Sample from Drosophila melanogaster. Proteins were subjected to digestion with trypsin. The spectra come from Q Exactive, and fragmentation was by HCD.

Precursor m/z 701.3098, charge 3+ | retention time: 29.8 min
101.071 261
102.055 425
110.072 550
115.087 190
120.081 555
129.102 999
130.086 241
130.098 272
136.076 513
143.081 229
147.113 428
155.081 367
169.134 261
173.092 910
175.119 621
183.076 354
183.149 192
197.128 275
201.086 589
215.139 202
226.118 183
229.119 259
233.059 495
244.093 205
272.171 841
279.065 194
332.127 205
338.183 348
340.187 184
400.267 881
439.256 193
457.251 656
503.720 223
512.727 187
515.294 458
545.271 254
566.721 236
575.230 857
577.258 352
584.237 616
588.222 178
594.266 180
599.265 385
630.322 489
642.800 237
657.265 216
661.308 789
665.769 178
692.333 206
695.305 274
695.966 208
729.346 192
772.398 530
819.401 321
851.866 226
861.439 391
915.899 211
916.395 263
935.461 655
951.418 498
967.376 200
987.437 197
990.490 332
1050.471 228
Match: EAAEEDRNHDYAADDKPR, 0.99
Formula: C85H128N28O35
Mass error: -1.0 ppm
Taxon: Drosophila melanogaster
Measured neutral mass: 2100.908 Da
Order taken from the database: E1-A2, E4-D6, R7-H9
Peaks accounted for:
175.119 → y1
272.171 → y2
400.267 → y3
515.294 → y4
630.322 → y5
772.398 → y7
935.461 → y8
1050.471 → y9
729.346 → y12++
915.899 → y15++
951.418 → y16++
201.086 → b2
584.237 → b10++
665.769 → b11++
183.076 → b2-H2O
575.230 → b10-H2O++
102.055 → a1
173.092 → a2
695.305 → parent-H2O+++
115.087 → int. AA-CO
143.081 → int. AA
110.072 → immonium H
136.076 → immonium Y
916.395 → y15++ 13C